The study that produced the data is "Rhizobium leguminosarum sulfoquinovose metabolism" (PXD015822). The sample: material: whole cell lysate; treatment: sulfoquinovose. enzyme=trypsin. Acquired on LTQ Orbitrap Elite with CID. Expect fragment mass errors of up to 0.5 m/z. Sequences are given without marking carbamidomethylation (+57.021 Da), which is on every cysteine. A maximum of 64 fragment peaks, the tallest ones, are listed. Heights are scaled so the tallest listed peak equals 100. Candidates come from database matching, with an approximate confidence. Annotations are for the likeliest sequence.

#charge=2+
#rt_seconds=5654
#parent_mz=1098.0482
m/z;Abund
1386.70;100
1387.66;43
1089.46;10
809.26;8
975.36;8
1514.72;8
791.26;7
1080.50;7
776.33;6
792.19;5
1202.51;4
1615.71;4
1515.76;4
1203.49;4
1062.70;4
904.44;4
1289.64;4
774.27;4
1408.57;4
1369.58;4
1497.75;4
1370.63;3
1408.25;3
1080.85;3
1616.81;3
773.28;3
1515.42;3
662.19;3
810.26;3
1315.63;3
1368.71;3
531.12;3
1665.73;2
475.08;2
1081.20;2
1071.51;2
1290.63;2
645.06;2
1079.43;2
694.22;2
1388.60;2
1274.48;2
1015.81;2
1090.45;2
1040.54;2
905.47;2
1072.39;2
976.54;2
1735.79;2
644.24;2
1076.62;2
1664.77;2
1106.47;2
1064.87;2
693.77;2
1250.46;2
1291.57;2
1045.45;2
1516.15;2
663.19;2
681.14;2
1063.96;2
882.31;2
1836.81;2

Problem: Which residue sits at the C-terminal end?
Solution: Arginine, R.

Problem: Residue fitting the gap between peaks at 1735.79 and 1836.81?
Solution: For a gap of 101.02, the match is threonine (T), with residue mass 101.05.

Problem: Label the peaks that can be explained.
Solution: 531.12 y5, 662.19 y6, 776.33 y7, 791.26 b7-H2O, 809.26 b7, 810.26 b7 13C, 904.44 y8, 905.47 y8 13C, 975.36 b9-H2O or y9, 1071.51 y10-H2O, 1106.47 b10, 1274.48 b12-NH3, 1289.64 y12, 1290.63 y12 13C, 1291.57 b12, 1368.71 y13-H2O, 1369.58 y13-NH3, 1370.63 y13-NH3 13C, 1386.70 y13, 1387.66 y13 13C, 1497.75 y14-NH3, 1514.72 y14, 1615.71 y15, 1616.81 y15 13C, 1664.77 b15, 1735.79 b16, 1836.81 b17

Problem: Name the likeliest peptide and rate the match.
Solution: LGFDFTQPSLNAQNMATAIR
Probability correct: 0.99

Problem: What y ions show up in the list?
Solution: y5, y6, y7, y8, y12, y13, y14 and y15.

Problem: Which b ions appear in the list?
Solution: b7, b10, b12, b15, b16 and b17.

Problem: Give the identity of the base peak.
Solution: m/z 1386.70 represents y13, namely the last 13 residues (PSLNAQNMATAIR), charge 1+.

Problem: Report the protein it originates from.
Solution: YdcF family protein (HLI17_28225, A0A7Y2R9Z8, Rhizobium laguerreae), residues 223 to 242.